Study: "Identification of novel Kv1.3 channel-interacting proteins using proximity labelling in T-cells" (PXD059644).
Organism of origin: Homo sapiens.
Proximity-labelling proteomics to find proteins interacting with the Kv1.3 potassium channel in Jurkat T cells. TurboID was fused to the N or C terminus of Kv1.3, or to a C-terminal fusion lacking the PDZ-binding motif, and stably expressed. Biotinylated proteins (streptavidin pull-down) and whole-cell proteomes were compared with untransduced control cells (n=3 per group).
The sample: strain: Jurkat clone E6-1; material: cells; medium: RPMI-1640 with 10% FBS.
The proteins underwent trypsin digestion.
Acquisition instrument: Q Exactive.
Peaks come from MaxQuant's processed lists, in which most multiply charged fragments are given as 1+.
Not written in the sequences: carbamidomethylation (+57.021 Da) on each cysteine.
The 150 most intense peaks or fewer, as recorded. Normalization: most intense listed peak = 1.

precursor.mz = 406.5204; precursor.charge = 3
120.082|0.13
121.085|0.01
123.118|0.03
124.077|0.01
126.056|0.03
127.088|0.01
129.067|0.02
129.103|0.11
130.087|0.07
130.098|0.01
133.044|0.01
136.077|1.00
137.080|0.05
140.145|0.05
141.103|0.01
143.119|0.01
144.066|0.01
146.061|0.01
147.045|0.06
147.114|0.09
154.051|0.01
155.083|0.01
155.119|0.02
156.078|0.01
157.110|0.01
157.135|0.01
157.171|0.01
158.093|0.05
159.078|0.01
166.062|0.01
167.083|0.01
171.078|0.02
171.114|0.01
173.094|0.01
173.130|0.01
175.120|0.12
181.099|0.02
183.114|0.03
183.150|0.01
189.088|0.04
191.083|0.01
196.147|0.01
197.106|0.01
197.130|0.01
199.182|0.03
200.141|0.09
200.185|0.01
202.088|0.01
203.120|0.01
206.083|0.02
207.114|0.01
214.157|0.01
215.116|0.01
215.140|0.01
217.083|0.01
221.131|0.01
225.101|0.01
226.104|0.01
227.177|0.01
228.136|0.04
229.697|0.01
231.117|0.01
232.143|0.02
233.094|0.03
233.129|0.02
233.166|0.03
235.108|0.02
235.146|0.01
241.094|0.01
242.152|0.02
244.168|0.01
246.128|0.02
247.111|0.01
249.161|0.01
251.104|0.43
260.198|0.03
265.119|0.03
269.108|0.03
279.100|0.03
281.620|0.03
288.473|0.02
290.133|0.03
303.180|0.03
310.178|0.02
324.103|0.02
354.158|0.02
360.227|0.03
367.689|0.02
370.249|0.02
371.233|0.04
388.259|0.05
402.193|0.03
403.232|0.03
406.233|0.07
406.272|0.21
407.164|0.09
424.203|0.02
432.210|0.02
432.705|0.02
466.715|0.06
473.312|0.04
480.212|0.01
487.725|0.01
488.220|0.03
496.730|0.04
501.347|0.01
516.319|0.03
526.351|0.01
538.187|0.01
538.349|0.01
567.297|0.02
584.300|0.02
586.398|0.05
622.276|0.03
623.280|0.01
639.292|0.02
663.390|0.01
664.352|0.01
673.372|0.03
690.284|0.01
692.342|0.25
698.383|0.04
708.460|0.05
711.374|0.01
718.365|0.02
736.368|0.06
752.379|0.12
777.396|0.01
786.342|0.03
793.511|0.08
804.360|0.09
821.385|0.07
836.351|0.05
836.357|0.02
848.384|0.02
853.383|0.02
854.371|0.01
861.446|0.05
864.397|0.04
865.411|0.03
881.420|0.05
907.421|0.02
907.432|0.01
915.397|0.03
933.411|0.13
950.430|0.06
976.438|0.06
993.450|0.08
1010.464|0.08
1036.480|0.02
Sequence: SYSSTLTDMGR
ID confidence: 0.95
Close rivals: none close
Formula: C49H80N14O20S
Calculated mass: 1216.5394 Da
Precursor error: -0.0 ppm
Matched intensity: 35%
Bond coverage: 5 of 10
Protein match: Sorbin and SH3 domain-containing protein 2 (SORBS2, O94875)
Position in protein: 841-851
Species: Homo sapiens
Precursor neutral mass: 1216.539 Da
Peak assignments:
  136.077 immonium Y
  251.104 b2
  692.342 y6
  175.120 y1
  950.430 y9-17
  137.080 immonium Y iso1
  158.093 y1-17
  290.133 y5(2+)
  281.620 y5-17(2+)
  233.094 b2-18
  639.292 b6
  432.210 y8-17(2+)
  232.143 y2
  215.116 y2-17
  157.110 y1-18